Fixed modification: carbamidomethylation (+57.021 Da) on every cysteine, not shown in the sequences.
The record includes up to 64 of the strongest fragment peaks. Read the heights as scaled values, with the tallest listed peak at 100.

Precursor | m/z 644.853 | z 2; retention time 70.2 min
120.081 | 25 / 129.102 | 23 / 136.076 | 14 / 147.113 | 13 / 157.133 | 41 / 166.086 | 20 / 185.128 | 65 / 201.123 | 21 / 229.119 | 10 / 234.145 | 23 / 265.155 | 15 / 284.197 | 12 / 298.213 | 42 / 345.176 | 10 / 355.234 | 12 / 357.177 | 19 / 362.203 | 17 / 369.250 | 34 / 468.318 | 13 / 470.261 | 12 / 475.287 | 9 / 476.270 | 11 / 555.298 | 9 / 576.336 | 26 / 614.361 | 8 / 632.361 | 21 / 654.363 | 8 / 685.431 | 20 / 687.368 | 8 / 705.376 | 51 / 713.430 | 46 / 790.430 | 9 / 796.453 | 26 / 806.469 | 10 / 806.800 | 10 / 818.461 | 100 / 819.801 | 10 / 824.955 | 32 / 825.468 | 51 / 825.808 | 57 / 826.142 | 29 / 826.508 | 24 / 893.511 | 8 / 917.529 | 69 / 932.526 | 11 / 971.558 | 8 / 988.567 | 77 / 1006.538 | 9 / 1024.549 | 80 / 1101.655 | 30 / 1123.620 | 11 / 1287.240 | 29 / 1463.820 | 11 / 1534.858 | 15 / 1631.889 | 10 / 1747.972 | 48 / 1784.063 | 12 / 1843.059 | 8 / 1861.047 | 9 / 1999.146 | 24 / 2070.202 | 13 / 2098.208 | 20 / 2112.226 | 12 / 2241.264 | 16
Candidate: DLQLKPTPMVF
Estimated probability: 0.99
Competing matches: none close
PTMs: none | Formula: C60H97N13O16S | Share of listed intensity explained: 17% | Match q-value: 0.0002 | Specificity: one end was not made by the enzyme
Annotated peaks:
120.081 → F immonium
166.086 → y1
201.123 → a2
229.119 → b2
265.155 → y2
357.177 → b3
470.261 → b4
796.453 → b7
893.511 → b8
932.526 → y8
1006.538 → b9-H2O
1024.549 → b9
1123.620 → b10

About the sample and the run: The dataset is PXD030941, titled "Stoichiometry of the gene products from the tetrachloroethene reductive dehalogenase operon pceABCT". Peptides were produced with trypsin as the protease. Instrument: Orbitrap Exploris 480.